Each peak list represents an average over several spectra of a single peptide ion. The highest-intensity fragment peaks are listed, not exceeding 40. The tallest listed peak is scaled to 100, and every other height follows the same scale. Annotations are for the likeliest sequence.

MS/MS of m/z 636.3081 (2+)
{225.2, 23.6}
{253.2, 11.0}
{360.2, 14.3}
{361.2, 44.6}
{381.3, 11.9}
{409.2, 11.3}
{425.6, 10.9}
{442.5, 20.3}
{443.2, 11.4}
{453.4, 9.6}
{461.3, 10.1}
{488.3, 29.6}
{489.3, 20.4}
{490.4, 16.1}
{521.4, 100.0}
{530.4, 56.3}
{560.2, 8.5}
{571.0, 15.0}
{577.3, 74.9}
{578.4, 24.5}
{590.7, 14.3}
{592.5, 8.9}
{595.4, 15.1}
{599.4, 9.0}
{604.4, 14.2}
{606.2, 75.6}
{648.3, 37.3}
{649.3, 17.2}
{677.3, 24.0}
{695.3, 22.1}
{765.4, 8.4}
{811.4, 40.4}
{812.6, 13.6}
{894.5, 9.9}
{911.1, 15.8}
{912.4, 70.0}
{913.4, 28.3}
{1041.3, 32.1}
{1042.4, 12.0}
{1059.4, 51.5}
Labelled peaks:
  361.2 y2 +WR
  577.3 y4 +SE
  648.3 y5 +A
  811.4 y6 +Y
  912.4 y7 +T
  1059.4 y8 +M(ox)
  530.4 y8^2
  360.2 b3 +IVM(ox)
  461.3 b4 +T
  695.3 b6 +YA
  560.2 y4-NH3
  521.4 y8-H2O^2
  443.2 b4-H2O
  606.2 b5-H2O
  677.3 b6-H2O
  578.4 y4 iso1
  649.3 y5 iso1
  812.6 y6 iso1
  913.4 y7 iso1
Peptide matches:
  IVM(ox)TYASEWR (prob. 0.99)
Calculated mass: 1270.6016 Da
Protein match: Isoleucine--tRNA ligase, cytoplasmic (irs1, O13651)
Protein positions: 117-126
Taxon: Schizosaccharomyces pombe
Order taken from the database: I1-V2, S7-E8, W9-R10

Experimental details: In terms of species, the sample is from Schizosaccharomyces pombe. Fragmented by CID. Expect fragment mass errors of up to 0.5 m/z.